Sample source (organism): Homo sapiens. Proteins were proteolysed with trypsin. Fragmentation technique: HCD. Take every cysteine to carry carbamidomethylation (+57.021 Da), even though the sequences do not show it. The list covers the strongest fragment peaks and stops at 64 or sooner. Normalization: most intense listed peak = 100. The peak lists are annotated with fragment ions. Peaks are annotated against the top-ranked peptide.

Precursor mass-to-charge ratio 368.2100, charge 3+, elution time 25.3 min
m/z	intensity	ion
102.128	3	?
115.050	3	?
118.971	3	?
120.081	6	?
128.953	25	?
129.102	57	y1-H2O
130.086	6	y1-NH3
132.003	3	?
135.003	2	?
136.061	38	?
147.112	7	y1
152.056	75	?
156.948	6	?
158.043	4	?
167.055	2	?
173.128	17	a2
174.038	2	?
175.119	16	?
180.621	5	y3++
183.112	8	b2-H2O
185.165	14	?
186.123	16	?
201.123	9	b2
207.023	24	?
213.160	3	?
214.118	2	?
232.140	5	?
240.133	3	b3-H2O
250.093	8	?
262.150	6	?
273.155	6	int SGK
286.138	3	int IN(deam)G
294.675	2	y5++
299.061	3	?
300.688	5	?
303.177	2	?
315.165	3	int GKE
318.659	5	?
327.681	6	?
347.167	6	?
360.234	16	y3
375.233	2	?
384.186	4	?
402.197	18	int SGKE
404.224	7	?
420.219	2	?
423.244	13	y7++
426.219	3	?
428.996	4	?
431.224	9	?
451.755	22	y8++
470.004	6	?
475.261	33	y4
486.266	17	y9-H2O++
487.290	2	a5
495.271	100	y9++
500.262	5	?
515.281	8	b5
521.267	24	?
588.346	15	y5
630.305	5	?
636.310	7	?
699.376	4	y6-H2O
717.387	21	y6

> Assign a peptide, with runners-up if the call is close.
{"LSGKEIN(deam)GRK": "99%"}